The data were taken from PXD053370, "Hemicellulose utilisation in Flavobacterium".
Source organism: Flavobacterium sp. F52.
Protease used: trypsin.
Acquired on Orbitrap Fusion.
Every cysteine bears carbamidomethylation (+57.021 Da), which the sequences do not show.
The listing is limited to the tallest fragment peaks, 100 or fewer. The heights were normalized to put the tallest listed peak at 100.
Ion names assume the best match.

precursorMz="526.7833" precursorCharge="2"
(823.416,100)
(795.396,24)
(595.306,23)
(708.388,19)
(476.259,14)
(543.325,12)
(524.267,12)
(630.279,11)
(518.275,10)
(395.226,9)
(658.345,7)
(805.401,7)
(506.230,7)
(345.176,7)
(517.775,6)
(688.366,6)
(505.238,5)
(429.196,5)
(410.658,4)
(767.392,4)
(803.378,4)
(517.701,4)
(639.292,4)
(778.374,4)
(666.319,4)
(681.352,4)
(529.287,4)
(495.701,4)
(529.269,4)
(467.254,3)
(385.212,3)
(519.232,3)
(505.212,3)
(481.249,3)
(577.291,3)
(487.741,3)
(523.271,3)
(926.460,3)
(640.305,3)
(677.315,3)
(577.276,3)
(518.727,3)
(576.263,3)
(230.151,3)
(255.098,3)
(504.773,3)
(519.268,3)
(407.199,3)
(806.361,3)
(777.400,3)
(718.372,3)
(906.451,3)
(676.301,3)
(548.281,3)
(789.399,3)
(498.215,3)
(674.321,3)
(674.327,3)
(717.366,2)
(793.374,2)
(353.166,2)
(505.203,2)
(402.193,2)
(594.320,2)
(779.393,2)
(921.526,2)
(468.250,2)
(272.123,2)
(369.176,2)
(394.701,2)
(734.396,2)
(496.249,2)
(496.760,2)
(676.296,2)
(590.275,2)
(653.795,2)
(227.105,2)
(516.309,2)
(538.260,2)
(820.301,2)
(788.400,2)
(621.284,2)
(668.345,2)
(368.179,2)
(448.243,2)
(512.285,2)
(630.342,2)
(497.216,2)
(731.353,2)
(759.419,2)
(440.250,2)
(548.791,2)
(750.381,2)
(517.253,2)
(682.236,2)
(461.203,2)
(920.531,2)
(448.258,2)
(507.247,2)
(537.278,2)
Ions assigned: {"395.226": "y3", "524.267": "y4", "595.306": "y5", "708.388": "y6", "823.416": "y7", "476.259": "y8²⁺", "230.151": "b2", "345.176": "b3", "658.345": "b6", "805.401": "b7", "906.451": "b8", "507.247": "y4-NH3", "577.291": "y5-H2O", "467.254": "y8-H2O²⁺", "440.250": "b4-H2O", "630.342": "a6", "517.775": "precursor-H2O²⁺", "518.275": "precursor-NH3²⁺", "429.196": "internal DLAE"}
Proposed peptide: TKDLAEFTK
How sure: firm
Precursor mass error: -2.8 ppm; Backbone bonds with an ion: 8 of 8; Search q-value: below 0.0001; Protein: Bifunctional protein FolD (folD, A0ABY0M461); Protein positions: 195-203; Observed mass: 1051.552 Da